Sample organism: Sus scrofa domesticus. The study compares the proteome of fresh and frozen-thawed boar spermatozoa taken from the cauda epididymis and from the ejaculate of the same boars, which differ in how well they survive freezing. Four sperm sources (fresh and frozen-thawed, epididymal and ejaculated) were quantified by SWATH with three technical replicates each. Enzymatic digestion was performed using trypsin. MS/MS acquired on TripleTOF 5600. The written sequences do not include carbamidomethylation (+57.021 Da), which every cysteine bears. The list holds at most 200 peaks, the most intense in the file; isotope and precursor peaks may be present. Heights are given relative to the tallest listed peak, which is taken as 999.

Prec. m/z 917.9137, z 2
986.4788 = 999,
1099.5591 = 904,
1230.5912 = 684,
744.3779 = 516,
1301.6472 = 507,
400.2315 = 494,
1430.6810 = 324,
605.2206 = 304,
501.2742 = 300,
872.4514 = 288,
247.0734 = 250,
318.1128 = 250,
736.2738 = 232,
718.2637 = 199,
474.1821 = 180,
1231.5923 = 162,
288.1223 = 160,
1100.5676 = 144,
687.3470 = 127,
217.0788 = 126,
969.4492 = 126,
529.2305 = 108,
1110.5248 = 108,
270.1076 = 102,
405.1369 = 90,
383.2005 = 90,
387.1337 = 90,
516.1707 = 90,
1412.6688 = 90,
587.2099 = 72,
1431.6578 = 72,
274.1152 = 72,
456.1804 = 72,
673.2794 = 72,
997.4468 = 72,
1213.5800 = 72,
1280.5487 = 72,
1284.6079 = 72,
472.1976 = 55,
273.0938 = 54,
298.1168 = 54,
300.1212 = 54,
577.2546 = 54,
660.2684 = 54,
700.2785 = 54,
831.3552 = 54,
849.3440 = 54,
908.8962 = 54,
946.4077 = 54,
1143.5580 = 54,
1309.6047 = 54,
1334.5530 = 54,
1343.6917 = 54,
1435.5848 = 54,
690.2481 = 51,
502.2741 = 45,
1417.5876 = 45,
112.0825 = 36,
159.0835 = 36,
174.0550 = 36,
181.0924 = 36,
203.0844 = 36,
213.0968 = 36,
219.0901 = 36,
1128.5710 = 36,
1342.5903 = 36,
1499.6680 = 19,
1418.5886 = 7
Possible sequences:
#1 MDASEAMINQGWTPQR (high, 99%)
Mods: none; Intensity explained: 78%; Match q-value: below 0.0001
Ion assignments: y8 = 986.4788, y9 = 1099.5591, y10 = 1230.5912, y6 = 744.3779, y11 = 1301.6472, y3 = 400.2315, y12 = 1430.6810, b6 = 605.2206, y4 = 501.2742, y7 = 872.4514, b2 = 247.0734, b3 = 318.1128, b7 = 736.2738, b7-H2O = 718.2637, y10 isotope = 1231.5923, y9 isotope = 1100.5676, y5 = 687.3470, y8-NH3 = 969.4492, b4 = 405.1369, y3-NH3 = 383.2005, b4-H2O = 387.1337, b5-H2O = 516.1707, y12-H2O = 1412.6688, b6-H2O = 587.2099, y10-NH3 = 1213.5800, y11-NH3 = 1284.6079, b8 = 849.3440, prec-H2O²⁺ = 908.8962, b12 = 1334.5530, b13 = 1435.5848, y4 isotope = 502.2741, b13-H2O = 1417.5876, int(AM) = 203.0844, b13-H2O isotope = 1418.5886